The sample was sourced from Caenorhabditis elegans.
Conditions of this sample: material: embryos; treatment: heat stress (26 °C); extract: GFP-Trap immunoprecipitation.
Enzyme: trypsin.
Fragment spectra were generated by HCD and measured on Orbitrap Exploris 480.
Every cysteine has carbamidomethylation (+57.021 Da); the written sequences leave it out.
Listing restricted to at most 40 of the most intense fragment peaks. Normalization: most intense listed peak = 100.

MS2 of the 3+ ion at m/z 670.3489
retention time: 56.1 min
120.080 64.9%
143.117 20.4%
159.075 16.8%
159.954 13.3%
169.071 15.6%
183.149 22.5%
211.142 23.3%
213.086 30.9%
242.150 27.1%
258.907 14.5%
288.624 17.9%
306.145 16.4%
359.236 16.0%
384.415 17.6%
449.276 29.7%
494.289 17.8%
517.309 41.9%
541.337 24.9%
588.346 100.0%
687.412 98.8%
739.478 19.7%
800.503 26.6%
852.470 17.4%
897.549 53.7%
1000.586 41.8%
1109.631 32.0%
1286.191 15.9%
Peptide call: SAFTSAFTSPDPIVASAALR
Posterior probability: 90%
PTMs: none
Formula: C90H141N23O29
Bonds covered: 9 of 19
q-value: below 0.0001
Protein: TOG domain-containing protein (gcn-1, B3CJ34)
Position in protein: 2482-2501
Taxon: Caenorhabditis elegans
Neutral mass: 2008.025 Da
Identified fragments:
359.236: y3 +ALR
517.309: y5 +SA
588.346: y6 +A
687.412: y7 +V
800.503: y8 +I
897.549: y9 +P
449.276: y9²⁺
1109.631: y11 +PD
159.075: b2 +SA
306.145: b3 +F
183.149: int PI-CO
211.142: int PI
213.086: int PD
120.080: Imm-F